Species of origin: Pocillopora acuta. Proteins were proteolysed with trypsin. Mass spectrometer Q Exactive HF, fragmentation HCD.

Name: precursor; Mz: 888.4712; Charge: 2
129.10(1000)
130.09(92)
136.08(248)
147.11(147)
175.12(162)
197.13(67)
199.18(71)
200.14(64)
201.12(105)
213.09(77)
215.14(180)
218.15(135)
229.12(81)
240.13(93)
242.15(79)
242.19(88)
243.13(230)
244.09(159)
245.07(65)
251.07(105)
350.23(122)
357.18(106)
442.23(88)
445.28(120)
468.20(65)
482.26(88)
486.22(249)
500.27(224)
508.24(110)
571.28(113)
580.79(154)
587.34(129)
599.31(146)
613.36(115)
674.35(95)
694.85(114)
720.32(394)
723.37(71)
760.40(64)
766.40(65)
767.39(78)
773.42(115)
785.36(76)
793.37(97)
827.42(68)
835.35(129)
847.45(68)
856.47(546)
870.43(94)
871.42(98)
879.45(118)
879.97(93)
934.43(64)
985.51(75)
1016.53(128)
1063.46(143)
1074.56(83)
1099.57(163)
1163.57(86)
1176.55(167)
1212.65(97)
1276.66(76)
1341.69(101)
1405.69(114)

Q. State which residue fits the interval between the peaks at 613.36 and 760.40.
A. Measured gap 147.04 versus residue mass 147.04: a match to methionine (M) with oxidation.

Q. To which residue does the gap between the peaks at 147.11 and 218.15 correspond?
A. Subtraction gives 71.04, which matches the residue mass of alanine (A) (71.04).

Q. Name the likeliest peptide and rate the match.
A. [Acetyl]-SLKEIM[Oxidation]KDVNDNLAK (strong)

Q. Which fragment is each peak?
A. y_1-H2O 129.10; y_1-NH3 130.09; y_1 147.11; y_2-H2O 200.14; y_2-NH3 201.12; a_2 215.14; y_2 218.15; b_2 243.13; y_4 445.28; b_4-H2O 482.26; b_4 500.27; b_5 613.36; y_6 674.35; y_12-NH3++ 694.85; b_6 760.40; y_13++ 767.39; y_7 773.42; precursor-CH4SO++ 856.47; y_8-H2O 870.43; y_8-NH3 871.42; precursor-H2O++ 879.45; b_8-H2O 985.51; y_9 1016.53; y_10-CH4SO 1099.57; y_10 1163.57; y_11-CH4SO 1212.65; y_11 1276.66; y_12-CH4SO 1341.69; y_12 1405.69

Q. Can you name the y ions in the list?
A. y1, y2, y4, y6, y7, y9, y10, y11, y12 and y13.